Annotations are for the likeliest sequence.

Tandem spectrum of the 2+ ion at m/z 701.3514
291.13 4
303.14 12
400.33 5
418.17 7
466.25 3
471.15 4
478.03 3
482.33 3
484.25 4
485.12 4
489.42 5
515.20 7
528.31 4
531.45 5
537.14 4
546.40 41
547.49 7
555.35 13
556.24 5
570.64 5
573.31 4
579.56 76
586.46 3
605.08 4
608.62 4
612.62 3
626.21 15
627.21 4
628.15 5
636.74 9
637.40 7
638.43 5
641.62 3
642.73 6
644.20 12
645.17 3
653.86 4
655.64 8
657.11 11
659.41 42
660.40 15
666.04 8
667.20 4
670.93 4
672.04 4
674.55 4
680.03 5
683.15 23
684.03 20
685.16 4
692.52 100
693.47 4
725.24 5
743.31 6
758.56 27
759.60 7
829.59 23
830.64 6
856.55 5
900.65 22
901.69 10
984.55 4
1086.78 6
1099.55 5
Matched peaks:
y2	303.14
y3	418.17
y4	489.42
y5	546.40
y6	659.41
y7	758.56
y8	829.59
y9	900.65
y12 2+	579.56
y13 2+	636.74
b6	573.31
b7	644.20
b8	743.31
b9	856.55
b11	984.55
b12	1099.55
y3-H2O	400.33
y5-H2O	528.31
b5-H2O	484.25
b6-H2O	555.35
b7-H2O	626.21
b8-H2O	725.24
precursor-H2O 2+	692.52
y5 isotope	547.49
b6-H2O isotope	556.24
b7-H2O isotope	627.21
b7 isotope	645.17
y6 isotope	660.40
y7 isotope	759.60
y8 isotope	830.64
y9 isotope	901.69
Plausible peptides: {"EDAGEAAVLGADRK": "99%"}
PTMs: none
Precursor error: -0.9 ppm
Matched intensity: 72%
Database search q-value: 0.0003
From protein: LPXTG-motif cell wall anchor domain-containing protein (SAMN02745229_03947, A0A1M6FNZ2)
Position in protein: 44-57
Taxon: Butyrivibrio fibrisolvens
Stretches of unproven order: A3-E5, R13-K14

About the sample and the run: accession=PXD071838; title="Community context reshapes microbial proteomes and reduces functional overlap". Pellets sonicated, supernatant proteins enriched with StrataClean beads; SDS-PAGE lanes cut and in-gel digested (pairwise pellets: S-Trap plus basic pH RP fractionation). C18 nanoLC 100 min gradient, CID on LTQ Orbitrap, Orbitrap Velos Pro or Orbitrap Elite. Proteolysis: trypsin. The data were collected using CID fragmentation. Fragments were measured at unit resolution, so match them within 0.5 m/z.